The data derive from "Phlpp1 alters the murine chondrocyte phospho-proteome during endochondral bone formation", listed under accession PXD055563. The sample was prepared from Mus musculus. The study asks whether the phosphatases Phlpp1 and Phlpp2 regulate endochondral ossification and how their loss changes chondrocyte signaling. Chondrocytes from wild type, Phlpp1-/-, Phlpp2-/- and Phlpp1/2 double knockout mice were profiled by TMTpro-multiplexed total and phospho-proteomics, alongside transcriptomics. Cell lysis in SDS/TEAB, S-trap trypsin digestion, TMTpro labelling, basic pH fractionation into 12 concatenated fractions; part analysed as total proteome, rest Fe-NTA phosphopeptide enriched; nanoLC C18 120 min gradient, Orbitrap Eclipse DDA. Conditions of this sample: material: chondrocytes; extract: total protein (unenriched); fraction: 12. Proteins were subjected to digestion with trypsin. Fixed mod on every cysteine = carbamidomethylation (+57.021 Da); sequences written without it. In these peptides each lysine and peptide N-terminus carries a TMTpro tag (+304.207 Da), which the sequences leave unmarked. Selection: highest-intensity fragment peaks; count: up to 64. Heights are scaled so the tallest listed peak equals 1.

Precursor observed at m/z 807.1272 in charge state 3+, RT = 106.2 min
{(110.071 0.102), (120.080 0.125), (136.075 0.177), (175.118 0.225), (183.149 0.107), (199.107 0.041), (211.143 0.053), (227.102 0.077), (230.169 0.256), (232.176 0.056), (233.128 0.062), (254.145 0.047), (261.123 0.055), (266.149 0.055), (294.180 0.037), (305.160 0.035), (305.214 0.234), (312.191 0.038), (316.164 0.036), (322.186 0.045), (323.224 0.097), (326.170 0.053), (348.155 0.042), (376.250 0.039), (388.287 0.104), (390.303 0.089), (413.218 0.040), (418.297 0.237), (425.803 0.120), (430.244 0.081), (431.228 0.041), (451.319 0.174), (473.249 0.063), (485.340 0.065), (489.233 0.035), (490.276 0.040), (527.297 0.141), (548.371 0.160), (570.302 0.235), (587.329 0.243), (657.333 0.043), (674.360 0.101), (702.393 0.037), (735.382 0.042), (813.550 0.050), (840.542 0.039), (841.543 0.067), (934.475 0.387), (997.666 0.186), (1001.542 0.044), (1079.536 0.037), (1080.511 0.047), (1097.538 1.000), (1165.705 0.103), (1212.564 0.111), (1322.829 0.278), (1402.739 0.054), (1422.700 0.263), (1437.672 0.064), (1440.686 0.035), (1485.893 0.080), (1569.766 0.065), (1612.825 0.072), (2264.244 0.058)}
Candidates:
1. LKFPIDYPYSPPAFR (99%)
Theoretical neutral mass: 2418.3597 Da | Error: +0.0 ppm | Matched intensity: 70% | Protein: Ubiquitin-conjugating enzyme E2 R1 (Cdc34, Q8CFI2) | Position in protein: 62-76 | Protein's organism: Mus musculus | Measured neutral mass: 2418.360 Da
Interpreted peaks:
{(110.071 0.102) ?, (120.080 0.125) imm(F), (136.075 0.177) imm(Y), (175.118 0.225) y1, (183.149 0.107) PI-CO internal, (199.107 0.041) ?, (211.143 0.053) PI internal, (227.102 0.077) ?, (230.169 0.256) ?, (232.176 0.056) ?, (233.128 0.062) YP-CO internal, (254.145 0.047) ?, (261.123 0.055) YP internal, (266.149 0.055) PPA internal, (294.180 0.037) ?, (305.160 0.035) y2-NH3, (305.214 0.234) intact tag, (312.191 0.038) ?, (316.164 0.036) PAF internal, (322.186 0.045) y2, (323.224 0.097) ?, (326.170 0.053) PID internal, (348.155 0.042) PYS internal, (376.250 0.039) ?, (388.287 0.104) ?, (390.303 0.089) a1, (413.218 0.040) PPAF internal, (418.297 0.237) b1, (425.803 0.120) b2^2, (430.244 0.081) ?, (431.228 0.041) ?, (451.319 0.174) ?, (473.249 0.063) y4-NH3, (485.340 0.065) ?, (489.233 0.035) PIDY internal, (490.276 0.040) y4, (527.297 0.141) ?, (548.371 0.160) ?, (570.302 0.235) y5-NH3, (587.329 0.243) y5, (657.333 0.043) y6-NH3, (674.360 0.101) y6, (702.393 0.037) ?, (735.382 0.042) ?, (813.550 0.050) ?, (840.542 0.039) ?, (841.543 0.067) ?, (934.475 0.387) y8, (997.666 0.186) b3, (1001.542 0.044) y14^2, (1079.536 0.037) y9-H2O, (1080.511 0.047) y9-NH3, (1097.538 1.000) y9, (1165.705 0.103) ?, (1212.564 0.111) y10, (1322.829 0.278) b6, (1402.739 0.054) ?, (1422.700 0.263) y12, (1437.672 0.064) ?, (1440.686 0.035) ?, (1485.893 0.080) b7, (1569.766 0.065) y13, (1612.825 0.072) ?, (2264.244 0.058) ?}